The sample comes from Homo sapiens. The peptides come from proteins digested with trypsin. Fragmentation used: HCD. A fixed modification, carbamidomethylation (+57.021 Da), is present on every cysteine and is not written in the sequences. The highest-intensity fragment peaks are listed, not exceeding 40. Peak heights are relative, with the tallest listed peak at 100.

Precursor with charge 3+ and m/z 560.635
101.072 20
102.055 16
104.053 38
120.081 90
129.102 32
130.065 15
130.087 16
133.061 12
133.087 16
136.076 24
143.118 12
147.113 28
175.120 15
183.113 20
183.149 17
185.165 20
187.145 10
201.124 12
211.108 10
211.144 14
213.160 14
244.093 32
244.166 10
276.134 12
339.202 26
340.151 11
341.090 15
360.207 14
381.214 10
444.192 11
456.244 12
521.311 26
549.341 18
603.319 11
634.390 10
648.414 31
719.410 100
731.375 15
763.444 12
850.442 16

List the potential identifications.
VLDQFQVMPLQFSK (almost certain)

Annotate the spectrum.
101.07: Imm-Q; 104.05: Imm-M; 120.08: Imm-F; 129.10: y1-H2O; 130.09: y1-NH3; 147.11: y1; 183.15: int. PL-CO; 185.17: a2; 211.14: int. PL; 213.16: b2; 244.09: int. DQ; 276.13: int. QF; 339.20: int. PLQ; 360.21: y6^2+; 381.21: y3; 456.24: b4; 603.32: b5; 719.41: y6; 731.38: b6; 850.44: y7

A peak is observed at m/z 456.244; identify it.
It is b4 at m/z 456.244: the first 4 residues (VLDQ), charge 1+.

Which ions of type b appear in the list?
b2, b4, b5 and b6.

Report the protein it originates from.
VPS10 domain-containing receptor SorCS2 (SORCS2, Q96PQ0), residues 955 to 968.